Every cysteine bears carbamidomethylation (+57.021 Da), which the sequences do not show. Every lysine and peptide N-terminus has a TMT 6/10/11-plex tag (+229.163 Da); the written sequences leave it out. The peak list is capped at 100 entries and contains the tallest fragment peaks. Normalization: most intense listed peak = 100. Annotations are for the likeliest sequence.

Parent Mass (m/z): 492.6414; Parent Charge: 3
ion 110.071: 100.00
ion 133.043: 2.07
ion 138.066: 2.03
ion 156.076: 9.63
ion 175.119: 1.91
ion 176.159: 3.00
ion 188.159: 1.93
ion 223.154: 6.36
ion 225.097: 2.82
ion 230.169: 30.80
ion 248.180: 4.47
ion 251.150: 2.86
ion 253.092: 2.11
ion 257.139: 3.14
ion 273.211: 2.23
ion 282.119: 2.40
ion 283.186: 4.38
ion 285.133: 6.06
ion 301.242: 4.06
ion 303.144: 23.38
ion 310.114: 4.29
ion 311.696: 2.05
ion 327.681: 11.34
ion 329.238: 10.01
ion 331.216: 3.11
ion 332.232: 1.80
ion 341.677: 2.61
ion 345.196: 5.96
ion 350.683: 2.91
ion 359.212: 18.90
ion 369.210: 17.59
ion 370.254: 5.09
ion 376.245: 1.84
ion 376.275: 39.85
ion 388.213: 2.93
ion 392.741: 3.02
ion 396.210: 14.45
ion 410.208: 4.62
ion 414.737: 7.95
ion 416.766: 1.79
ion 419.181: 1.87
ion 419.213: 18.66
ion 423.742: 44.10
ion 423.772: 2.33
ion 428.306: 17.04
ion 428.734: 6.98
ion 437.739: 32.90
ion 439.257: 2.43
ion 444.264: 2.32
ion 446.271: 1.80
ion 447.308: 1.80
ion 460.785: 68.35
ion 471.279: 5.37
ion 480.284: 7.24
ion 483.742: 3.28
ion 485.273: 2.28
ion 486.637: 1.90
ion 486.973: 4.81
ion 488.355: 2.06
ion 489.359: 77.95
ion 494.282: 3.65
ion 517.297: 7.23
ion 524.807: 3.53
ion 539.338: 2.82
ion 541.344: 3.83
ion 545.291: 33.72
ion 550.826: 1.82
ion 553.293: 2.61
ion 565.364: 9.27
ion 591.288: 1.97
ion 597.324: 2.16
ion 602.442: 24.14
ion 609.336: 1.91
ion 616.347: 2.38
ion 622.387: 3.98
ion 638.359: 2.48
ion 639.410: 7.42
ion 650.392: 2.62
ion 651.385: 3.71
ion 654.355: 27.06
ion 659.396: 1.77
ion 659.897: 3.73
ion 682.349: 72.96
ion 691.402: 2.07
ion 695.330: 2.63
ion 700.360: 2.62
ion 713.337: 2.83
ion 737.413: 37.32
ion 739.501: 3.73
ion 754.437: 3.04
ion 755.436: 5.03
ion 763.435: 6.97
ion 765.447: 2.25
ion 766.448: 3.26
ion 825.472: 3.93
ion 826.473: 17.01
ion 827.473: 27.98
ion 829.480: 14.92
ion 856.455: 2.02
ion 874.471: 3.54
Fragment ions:
110.071: H immonium
230.169: intact tag
283.186: b3++
301.242: a1
310.114: internal HGD
311.696: b4++
329.238: b1
369.210: b5++
370.254: y4++
376.275: y1
428.306: b2
428.734: b6-H2O++
437.739: b6++
485.273: b7-H2O++
486.637: precursor-H2O+++
489.359: y2
494.282: b7++
524.807: y7++
550.826: b8++
565.364: b3
602.442: y3
622.387: b4
737.413: b5
739.501: y4
856.455: b6-H2O
874.471: b6
Peptide: VVHGDHILK
Conf.: 99%
Not ruled out: nothing close
Modifications: only the fixed ones
Elemental formula: C62[13C]8H116N16[15N]2O16
Calculated mass: 1474.9026 Da
Precursor error: -0.1 ppm
Cleavages seen: 8 of 8
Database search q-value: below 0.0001
Species: Felis catus

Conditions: The analysed material came from Felis catus. Sample details: material: kidney cortex. The digesting enzyme was trypsin. Recorded on Orbitrap Fusion Lumos.